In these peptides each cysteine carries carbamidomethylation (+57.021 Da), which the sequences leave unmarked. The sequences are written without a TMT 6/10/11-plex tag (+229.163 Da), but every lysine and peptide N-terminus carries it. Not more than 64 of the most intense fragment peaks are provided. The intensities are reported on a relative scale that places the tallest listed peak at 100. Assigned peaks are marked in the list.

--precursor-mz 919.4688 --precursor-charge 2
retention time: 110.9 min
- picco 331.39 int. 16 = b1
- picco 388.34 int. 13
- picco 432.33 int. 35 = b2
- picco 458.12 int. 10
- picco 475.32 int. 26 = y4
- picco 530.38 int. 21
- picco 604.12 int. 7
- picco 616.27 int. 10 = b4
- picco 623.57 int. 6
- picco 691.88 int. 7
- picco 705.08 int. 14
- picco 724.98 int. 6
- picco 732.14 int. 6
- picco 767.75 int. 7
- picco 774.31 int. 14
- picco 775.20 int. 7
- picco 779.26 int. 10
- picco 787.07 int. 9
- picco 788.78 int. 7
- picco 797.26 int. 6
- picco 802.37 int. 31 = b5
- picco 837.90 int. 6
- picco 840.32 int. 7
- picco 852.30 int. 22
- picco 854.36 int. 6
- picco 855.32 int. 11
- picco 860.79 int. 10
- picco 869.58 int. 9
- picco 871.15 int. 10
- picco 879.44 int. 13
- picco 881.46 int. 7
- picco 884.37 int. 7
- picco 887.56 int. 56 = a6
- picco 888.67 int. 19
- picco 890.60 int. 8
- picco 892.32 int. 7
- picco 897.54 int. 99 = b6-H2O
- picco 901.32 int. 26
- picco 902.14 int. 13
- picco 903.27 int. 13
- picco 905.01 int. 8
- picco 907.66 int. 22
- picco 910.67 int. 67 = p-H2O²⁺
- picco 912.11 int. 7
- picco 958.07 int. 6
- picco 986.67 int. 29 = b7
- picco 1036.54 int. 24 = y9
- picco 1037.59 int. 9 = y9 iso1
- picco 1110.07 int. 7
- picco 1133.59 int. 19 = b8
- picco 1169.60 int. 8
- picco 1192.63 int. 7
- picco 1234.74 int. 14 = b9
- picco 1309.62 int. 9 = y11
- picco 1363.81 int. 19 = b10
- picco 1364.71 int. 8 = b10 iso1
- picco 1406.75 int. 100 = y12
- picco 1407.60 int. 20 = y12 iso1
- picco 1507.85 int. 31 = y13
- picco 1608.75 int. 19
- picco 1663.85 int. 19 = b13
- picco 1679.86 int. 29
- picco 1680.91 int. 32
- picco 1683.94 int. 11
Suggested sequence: TTPSWIAFTENGER
Chance of being right: 0.99
PTMs: only the fixed ones; Molecular formula: C79[13C]4H125N20[15N]O26; Theoretical neutral mass: 1836.9209 Da; Precursor error: +1.2 ppm; Intensity explained: 56%; Source protein: Luminal-binding protein 4 (PAPYR_3039, A0ABQ8UTB7); Location: 167-180; Measured neutral mass: 1836.923 Da

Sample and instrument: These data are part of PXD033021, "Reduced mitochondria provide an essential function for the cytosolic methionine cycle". The material is from Paratrimastix pyriformis. Sample details: material: cells; tmt channels: differential centrifugation subcellular fractions (LOPIT). Digestion protease: trypsin. The mass spectrometer used was Orbitrap Fusion, with CID as the fragmentation method. Expect fragment mass errors of up to 0.5 m/z.